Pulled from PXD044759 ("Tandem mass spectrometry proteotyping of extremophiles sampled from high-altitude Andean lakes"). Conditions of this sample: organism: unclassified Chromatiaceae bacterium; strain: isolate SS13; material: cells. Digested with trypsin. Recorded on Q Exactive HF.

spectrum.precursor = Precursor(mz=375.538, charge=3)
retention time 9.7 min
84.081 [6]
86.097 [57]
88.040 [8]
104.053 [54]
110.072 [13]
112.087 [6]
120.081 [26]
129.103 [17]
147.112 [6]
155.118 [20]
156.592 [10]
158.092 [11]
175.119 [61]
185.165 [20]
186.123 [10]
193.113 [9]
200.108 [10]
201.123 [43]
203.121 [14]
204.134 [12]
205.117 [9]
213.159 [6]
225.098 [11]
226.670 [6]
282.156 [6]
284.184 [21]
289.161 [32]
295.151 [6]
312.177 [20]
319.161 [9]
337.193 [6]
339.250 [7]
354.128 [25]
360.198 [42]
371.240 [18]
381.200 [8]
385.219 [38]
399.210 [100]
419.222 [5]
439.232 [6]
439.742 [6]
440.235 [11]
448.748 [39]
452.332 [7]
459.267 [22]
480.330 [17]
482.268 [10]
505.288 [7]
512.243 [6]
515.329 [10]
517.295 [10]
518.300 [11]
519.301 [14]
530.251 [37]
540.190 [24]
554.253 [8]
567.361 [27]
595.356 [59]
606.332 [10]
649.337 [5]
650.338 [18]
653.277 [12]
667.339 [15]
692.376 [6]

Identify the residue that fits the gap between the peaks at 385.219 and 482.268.
That is a gap of 97.049, so it matches proline (P) (residue mass 97.053).

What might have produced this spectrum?
#1 DIRPLMSHR: 99%

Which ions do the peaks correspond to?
[(86.097, "Imm-L/I"), (88.040, "a1"), (104.053, "Imm-M"), (110.072, "Imm-H"), (112.087, "Imm-R-NH3"), (156.592, "y2++"), (158.092, "y1-NH3"), (175.119, "y1"), (193.113, "b3++"), (200.108, "y3++"), (201.123, "a2"), (225.098, "int. SH"), (295.151, "y2-NH3"), (312.177, "y2"), (337.193, "y8+++"), (381.200, "y3-H2O"), (385.219, "b3"), (399.210, "y3"), (439.742, "y7-H2O++"), (440.235, "y7-NH3++"), (448.748, "y7++"), (480.330, "int. IRPL"), (482.268, "b4"), (505.288, "y8++"), (512.243, "y4-H2O"), (530.251, "y4"), (567.361, "a5"), (595.356, "b5")]